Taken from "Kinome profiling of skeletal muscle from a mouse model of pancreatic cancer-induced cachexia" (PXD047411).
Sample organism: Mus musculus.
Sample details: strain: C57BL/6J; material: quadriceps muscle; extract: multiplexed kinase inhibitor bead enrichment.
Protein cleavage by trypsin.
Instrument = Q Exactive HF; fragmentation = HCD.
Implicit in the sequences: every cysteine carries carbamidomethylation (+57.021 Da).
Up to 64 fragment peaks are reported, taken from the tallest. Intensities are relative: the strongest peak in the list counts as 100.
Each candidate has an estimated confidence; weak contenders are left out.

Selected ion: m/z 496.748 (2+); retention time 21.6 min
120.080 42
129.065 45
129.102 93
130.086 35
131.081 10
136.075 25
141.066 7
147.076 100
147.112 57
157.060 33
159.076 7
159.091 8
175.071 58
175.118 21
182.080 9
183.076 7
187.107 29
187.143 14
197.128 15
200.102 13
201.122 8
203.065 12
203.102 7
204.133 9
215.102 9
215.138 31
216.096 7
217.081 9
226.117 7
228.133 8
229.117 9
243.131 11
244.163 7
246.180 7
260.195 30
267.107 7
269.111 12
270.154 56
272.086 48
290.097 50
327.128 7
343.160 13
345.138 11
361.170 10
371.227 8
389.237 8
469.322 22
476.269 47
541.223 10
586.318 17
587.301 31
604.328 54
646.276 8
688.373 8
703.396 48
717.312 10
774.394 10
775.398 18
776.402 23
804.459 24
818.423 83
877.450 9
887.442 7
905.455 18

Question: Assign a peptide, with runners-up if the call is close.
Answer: SSDVQSELK - 99%

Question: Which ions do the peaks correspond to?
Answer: 129.102 [y(1)-H2O] | 130.086 [y(1)-NH3] | 147.076 [a(2)] | 147.112 [y(1)] | 157.060 [b(2)-H2O] | 175.071 [b(2)] | 187.107 [int DV-CO] | 203.065 [int SD] | 215.102 [int DV] | 215.138 [int EL-CO] | 216.096 [int QS] | 217.081 [int SE] | 228.133 [int VQ] | 243.131 [int EL] | 260.195 [y(2)] | 272.086 [b(3)-H2O] | 290.097 [b(3)] | 327.128 [int QSE-H2O] | 343.160 [int DVQ] | 345.138 [int QSE] | 371.227 [y(3)-H2O] | 389.237 [y(3)] | 476.269 [y(4)] | 586.318 [y(5)-H2O] | 587.301 [y(5)-NH3] | 604.328 [y(5)] | 703.396 [y(6)] | 818.423 [y(7)] | 887.442 [y(8)-H2O] | 905.455 [y(8)]

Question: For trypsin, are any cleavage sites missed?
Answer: No missed cleavages.

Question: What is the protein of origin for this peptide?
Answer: Nebulin (Neb, A0A571BF58), residues 4965 to 4973.

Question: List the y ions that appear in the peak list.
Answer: y1, y2, y3, y4, y5, y6, y7 and y8.